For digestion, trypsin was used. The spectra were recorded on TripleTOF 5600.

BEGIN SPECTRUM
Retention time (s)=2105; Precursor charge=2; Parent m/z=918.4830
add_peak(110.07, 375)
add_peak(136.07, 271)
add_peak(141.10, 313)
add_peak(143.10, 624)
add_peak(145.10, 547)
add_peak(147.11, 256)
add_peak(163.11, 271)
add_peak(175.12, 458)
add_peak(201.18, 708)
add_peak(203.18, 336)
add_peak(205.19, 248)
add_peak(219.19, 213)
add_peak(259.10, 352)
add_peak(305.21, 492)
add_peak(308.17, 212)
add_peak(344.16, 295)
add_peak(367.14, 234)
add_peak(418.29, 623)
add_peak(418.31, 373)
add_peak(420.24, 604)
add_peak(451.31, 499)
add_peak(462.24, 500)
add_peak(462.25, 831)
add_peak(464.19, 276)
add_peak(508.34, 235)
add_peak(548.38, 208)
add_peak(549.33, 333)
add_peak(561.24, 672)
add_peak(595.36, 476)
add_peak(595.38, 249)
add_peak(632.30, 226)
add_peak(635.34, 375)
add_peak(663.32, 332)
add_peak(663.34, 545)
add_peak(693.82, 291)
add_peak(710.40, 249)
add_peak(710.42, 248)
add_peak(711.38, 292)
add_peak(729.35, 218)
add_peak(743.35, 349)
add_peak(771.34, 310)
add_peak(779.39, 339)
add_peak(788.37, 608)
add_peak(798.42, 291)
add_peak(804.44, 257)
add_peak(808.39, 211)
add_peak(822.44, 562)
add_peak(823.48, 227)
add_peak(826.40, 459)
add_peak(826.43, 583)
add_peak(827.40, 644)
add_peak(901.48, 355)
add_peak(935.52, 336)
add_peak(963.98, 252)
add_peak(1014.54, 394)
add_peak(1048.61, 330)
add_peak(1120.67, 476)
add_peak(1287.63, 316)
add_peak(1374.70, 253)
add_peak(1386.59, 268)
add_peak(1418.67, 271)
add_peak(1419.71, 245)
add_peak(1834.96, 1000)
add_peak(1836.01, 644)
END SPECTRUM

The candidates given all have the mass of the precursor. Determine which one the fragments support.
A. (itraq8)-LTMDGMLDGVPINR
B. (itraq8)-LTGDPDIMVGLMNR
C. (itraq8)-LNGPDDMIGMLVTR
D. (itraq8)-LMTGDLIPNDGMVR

D, i.e. (itraq8)-LMTGDLIPNDGMVR. Matched fragment ions of the b and y series: 5 for A, 3 for B, 3 for C and 11 for D.

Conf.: confident
Matched peaks: 175.12 is y1 | 462.25 is y4 | 788.37 is y7 | 1014.54 is y9 | 1287.63 is y12 | 1418.67 is y13 | 418.29 is b1 | 549.33 is b2 | 822.44 is b5 | 935.52 is b6 | 1048.61 is b7 | 771.34 is y7-NH3